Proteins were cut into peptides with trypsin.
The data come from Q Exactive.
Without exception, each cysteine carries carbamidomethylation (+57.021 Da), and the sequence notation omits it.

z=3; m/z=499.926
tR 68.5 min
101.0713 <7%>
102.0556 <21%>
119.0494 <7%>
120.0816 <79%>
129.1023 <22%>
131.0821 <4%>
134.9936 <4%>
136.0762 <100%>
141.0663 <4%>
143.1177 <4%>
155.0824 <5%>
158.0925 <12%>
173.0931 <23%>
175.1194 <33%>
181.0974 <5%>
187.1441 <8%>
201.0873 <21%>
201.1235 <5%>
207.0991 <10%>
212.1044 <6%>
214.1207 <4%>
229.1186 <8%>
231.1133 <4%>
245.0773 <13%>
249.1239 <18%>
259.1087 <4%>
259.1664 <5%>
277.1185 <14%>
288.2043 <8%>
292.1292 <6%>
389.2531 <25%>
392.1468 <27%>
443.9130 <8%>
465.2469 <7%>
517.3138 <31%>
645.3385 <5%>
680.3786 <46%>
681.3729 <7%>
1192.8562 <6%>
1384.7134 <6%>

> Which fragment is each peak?
101.0713: immonium Q
102.0556: immonium E
120.0816: immonium F
136.0762: immonium Y
158.0925: y1-NH3
173.0931: a2
175.1194: y1
201.0873: b2
201.1235: int. DL-CO
229.1186: int. DL
245.0773: int. ED
249.1239: int. EF-CO
259.1087: int. EF-H2O
277.1185: int. EF
288.2043: y2
292.1292: int. YQ
389.2531: y3
392.1468: int. FED
517.3138: y4
680.3786: y5

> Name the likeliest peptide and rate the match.
  AEFEDLLYQTIR (99%)

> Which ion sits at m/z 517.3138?
m/z 517.3138 is y4: the last 4 residues (QTIR), charge 1+.

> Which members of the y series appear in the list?
y1, y2, y3, y4 and y5.